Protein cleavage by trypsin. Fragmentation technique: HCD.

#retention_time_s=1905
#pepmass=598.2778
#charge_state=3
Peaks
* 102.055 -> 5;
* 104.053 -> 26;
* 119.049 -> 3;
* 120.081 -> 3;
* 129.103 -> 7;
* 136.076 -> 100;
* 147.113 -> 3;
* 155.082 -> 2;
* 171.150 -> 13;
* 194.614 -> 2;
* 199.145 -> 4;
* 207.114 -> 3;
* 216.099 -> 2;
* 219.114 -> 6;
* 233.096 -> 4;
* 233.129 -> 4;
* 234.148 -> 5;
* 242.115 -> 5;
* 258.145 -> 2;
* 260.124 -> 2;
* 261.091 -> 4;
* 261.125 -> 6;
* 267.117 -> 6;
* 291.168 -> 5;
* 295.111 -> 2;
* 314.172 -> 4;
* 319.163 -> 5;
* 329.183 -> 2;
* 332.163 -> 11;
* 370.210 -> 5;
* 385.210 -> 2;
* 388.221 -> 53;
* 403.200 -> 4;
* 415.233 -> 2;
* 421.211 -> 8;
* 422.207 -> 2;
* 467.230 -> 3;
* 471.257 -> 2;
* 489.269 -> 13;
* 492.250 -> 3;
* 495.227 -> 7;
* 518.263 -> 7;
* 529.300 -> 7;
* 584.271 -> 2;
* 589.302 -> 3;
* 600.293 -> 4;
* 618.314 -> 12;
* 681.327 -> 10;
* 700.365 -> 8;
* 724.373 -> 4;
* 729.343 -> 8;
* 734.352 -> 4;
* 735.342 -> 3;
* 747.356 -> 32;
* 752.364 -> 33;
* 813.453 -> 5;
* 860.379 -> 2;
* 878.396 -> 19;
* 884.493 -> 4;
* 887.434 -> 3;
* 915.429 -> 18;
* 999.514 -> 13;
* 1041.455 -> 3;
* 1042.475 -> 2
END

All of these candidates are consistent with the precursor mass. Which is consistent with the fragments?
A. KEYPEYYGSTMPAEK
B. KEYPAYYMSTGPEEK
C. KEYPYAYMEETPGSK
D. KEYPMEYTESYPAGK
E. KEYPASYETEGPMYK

Answer: C
Match counts for b and y ions: 4 for A, 10 for B, 16 for C, 5 for D and 5 for E.

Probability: 0.99
Peak identities:
imm. E 102.055
imm. M 104.053
y1-H2O 129.103
imm. Y 136.076
y1 147.113
internal PG 155.082
y4^2 194.614
internal ME-CO 233.096
internal YP-CO 233.129
y2 234.148
internal PGS 242.115
b2 258.145
internal ME 261.091
internal YP 261.125
internal YM-CO 267.117
y3 291.168
internal YM 295.111
b5-H2O^2 332.163
y4-H2O 370.210
y4 388.221
b3-H2O 403.200
b3 421.211
y5-H2O 471.257
y5 489.269
internal YPYA 495.227
b4 518.263
y6 618.314
b5 681.327
a6 724.373
y7-H2O 729.343
b6-H2O 734.352
b6-NH3 735.342
y7 747.356
b6 752.364
y8-H2O 860.379
y8 878.396
a7 887.434
b7 915.429
y9 1041.455